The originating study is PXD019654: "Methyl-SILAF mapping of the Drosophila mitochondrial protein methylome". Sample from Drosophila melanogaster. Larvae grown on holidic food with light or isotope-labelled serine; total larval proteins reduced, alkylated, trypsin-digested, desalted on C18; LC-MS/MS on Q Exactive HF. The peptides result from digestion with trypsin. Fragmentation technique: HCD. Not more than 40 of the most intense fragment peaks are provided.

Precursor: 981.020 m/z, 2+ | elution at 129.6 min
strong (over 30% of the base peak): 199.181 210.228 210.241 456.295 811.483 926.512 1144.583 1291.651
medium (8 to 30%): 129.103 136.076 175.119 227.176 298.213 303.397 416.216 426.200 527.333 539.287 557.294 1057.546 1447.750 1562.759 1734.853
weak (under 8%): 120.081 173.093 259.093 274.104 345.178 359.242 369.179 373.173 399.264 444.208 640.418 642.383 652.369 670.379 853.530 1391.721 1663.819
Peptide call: LIATDGVFSMDGNIAPLAR
Match confidence: 0.99
Mods: none
Formula: C86H141N23O27S
Theoretical neutral mass: 1960.0088 Da
Intensity explained: 72%
Bonds covered: 14 of 18
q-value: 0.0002
Protein match: 2-amino-3-ketobutyrate coenzyme A ligase, mitochondrial (Gcat, Q9VTN9)
Species: Drosophila melanogaster
Observed mass: 1960.025 Da
Fragment annotation:
mz,ion
120.081,F immonium
173.093,internal AT
175.119,y1
199.181,a2
227.176,b2
274.104,internal TDG
298.213,b3
359.242,y3
373.173,internal TDGV
399.264,b4
456.295,y4
527.333,y5
640.418,y6
642.383,a7
652.369,b7-H2O
670.379,b7
811.483,y8
926.512,y9
1057.546,y10
1144.583,y11
1291.651,y12
1447.750,y14
1562.759,y15
1663.819,y16
1734.853,y17